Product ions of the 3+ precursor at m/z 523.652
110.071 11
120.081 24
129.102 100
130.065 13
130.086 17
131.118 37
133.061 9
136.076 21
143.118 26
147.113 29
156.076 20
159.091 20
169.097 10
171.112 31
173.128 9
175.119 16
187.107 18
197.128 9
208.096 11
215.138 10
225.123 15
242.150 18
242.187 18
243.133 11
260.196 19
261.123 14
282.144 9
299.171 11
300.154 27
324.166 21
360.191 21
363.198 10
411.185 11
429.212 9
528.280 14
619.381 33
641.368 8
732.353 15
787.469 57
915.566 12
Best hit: LQGVE(+14.02)LKPAPYVLK
Confidence: 80%
Lower-ranked matches: LQGVELK(+14.02)PAPYVLK [10%]
From protein: Transmembrane 9 superfamily member (PTTT1_LOCUS13255, A0A8J9X2B8)
Residues: 61-74
Peak labels, taking the likeliest candidate:
m/z 129.102: y1-18
m/z 130.086: y1-17
m/z 136.076: imm(Y)
m/z 147.113: y1
m/z 225.123: b2-17
m/z 242.150: b2
m/z 242.187: y2-18
m/z 260.196: y2
m/z 282.144: b3-17
m/z 299.171: b3
m/z 300.154: internal GVE(+14.02)
m/z 360.191: internal PYV
m/z 429.212: internal PAPY
m/z 528.280: internal PAPYV
m/z 619.381: y5
m/z 641.368: internal PAPYVL
m/z 787.469: y7
m/z 915.566: y8

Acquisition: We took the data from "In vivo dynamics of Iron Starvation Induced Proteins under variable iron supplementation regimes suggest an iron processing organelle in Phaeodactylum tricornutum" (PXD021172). In terms of species, the sample is from Phaeodactylum tricornutum. Recorded for this sample: material: cells. Peptides were produced with trypsin as the protease. Instrument: Q Exactive Plus.